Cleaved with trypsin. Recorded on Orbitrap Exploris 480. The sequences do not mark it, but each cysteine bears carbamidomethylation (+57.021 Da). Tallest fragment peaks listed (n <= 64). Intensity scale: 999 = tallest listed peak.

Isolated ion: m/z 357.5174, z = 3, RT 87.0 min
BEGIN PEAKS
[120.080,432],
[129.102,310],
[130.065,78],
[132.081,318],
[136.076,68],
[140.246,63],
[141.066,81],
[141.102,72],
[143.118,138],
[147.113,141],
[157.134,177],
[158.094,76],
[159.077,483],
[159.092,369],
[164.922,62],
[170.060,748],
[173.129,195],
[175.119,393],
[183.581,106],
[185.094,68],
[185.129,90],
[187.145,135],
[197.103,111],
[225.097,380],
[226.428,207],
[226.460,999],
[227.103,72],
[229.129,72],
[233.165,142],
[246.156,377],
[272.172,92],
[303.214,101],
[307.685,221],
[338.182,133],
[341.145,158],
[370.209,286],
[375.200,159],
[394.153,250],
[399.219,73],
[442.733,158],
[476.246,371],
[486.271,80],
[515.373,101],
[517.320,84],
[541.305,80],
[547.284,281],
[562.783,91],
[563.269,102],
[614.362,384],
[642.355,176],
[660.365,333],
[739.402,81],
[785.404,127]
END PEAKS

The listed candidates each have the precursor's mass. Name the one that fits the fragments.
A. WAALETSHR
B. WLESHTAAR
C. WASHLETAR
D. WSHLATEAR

D
Series b and y, matched ions: 2 for A, 3 for B, 4 for C and 8 for D.

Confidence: secure, 99%
Ion assignments:
| m/z | ion |
|---|---|
| 175.119 | y1 |
| 246.156 | y2 |
| 375.200 | y3 |
| 476.246 | y4 |
| 547.284 | y5 |
| 660.365 | y6 |
| 399.219 | y7^2+ |
| 442.733 | y8^2+ |
| 158.094 | y1-NH3 |
| 229.129 | y2-NH3 |
| 642.355 | y6-H2O |
| 338.182 | internal SHL |
| 159.092 | immonium W |